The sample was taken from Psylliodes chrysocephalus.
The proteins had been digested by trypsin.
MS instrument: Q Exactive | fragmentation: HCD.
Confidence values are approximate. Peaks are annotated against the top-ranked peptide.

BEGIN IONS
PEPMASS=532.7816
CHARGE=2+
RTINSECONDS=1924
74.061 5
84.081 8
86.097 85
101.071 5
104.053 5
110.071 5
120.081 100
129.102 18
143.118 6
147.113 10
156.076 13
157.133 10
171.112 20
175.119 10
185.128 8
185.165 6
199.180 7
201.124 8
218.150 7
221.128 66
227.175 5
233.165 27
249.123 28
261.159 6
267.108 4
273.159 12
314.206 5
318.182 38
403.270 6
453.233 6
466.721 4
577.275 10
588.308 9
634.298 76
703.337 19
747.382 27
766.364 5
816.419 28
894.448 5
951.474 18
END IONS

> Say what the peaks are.
mz,ion
147.113,y1+ +K
218.150,y2+ +A
577.275,y6+
634.298,y7+ +G
747.382,y8+ +I
894.448,y9+ +F
951.474,y10+ +G
171.112,b2+ +IG
318.182,b3+ +F
129.102,y1-H2O+
201.124,y2-NH3+
143.118,a2+
233.165,int(FI-CO)
261.159,int(FI)
84.081,immonium K-NH3
86.097,immonium L/I
104.053,immonium M
120.081,immonium F

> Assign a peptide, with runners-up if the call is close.
IGFIGGGNMAK
Confidence in the match: 0.99

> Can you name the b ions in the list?
b2 and b3.